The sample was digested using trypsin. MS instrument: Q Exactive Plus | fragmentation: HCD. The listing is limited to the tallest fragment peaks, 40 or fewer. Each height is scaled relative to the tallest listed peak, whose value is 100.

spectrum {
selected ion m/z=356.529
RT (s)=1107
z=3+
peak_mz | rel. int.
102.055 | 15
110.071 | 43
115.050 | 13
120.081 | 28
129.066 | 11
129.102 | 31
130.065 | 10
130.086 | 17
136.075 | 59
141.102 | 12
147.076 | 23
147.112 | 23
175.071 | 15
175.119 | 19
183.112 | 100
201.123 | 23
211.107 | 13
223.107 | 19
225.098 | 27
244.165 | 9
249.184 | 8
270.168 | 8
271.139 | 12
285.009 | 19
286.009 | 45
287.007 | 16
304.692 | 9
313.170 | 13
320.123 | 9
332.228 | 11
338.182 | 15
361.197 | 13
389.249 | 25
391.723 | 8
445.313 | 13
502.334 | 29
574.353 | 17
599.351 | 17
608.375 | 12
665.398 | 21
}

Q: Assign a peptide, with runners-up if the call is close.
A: EVSSYLK(gg)K - 99%

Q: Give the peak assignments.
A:
147.112	y1
389.249	y2
502.334	y3
665.398	y4
129.102	y1-H2O
130.086	y1-NH3
211.107	b2-H2O
102.055	a1
201.123	a2
136.075	immonium Y

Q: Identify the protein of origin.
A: Elongation factor 1-alpha 1 (A1, P0DH99), residues 173 to 180 (not unique: other genes encoding it, 2).